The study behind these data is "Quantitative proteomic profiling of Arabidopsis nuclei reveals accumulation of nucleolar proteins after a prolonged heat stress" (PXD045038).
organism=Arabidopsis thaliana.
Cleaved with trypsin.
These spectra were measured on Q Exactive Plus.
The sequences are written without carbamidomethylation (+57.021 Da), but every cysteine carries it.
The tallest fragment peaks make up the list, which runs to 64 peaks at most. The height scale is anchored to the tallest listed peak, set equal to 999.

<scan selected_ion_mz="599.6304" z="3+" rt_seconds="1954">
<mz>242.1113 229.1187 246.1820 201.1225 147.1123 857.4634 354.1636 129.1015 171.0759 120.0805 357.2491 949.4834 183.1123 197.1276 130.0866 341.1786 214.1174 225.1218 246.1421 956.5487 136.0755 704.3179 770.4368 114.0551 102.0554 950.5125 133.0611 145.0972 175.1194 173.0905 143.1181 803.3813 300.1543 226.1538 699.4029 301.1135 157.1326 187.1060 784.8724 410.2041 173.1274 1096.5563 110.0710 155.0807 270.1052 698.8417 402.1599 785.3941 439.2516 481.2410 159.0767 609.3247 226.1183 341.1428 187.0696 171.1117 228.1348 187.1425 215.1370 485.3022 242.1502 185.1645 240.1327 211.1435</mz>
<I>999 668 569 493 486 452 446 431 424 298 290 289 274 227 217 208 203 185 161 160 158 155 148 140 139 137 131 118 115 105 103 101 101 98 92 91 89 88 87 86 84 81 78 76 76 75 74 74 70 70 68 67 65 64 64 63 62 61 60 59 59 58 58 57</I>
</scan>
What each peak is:
- y1 +K, 147.1123
- y2 +V, 246.1820
- y5 +TFD, 609.3247
- y8 +PKD, 949.4834
- y9 +F, 1096.5563
- y12 2+ +AND, 698.8417
- y14 2+ +AT, 784.8724
- b2 +LD, 229.1187
- b3 +A, 300.1543
- y1-H2O, 129.1015
- y1-NH3, 130.0866
- y6-NH3 2+, 354.1636
- a2, 201.1225
- int. AND, 301.1135
- int. PKD, 341.1786
- int. TAND, 402.1599
- int. PKDTFD, 704.3179
- imm F, 120.0805
Sequence: LDATANDFPKDTFDVK 99%
Elemental formula: C80H121N19O28; Precursor error: +3.6 ppm; Matched intensity: 42%; Bond coverage: 8 of 15; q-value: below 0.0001; Neutral mass: 1795.869 Da